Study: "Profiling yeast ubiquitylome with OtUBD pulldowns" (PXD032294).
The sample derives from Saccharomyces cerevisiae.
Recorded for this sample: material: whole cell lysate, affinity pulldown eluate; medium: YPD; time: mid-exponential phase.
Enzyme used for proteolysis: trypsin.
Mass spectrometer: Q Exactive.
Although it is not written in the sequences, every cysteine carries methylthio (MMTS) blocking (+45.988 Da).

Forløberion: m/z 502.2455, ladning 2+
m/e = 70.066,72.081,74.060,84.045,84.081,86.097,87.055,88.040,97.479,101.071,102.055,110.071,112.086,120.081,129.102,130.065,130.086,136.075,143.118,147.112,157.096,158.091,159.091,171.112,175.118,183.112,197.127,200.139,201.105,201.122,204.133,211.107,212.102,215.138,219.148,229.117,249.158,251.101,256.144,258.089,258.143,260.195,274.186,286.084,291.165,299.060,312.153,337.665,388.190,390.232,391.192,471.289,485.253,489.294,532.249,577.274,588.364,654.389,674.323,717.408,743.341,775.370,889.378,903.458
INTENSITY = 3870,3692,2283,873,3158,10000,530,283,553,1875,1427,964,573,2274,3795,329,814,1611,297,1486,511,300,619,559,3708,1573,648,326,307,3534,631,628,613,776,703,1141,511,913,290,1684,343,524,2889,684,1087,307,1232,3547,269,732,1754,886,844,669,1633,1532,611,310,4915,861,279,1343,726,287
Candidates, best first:
1. EVTPWSER (prob. 99%)
Elemental formula: C44H66N12O15; Monoisotopic mass: 1002.4771 Da; Intensity explained: 42%; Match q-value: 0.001; Order not fixed by the main ion series: E1-V2, S6-E7
Fragment assignments:
* 70.066 = immonium P
* 72.081 = immonium V
* 74.060 = immonium T
* 84.045 = immonium E-H2O
* 102.055 = a1
* 112.086 = immonium R-NH3
* 158.091 = y1-NH3
* 159.091 = immonium W
* 175.118 = y1
* 201.122 = a2
* 211.107 = b2-H2O
* 229.117 = b2
* 312.153 = b3-H2O
* 337.665 = y5 2+
* 388.190 = y6 2+
* 391.192 = y3
* 577.274 = y4
* 674.323 = y5
* 775.370 = y6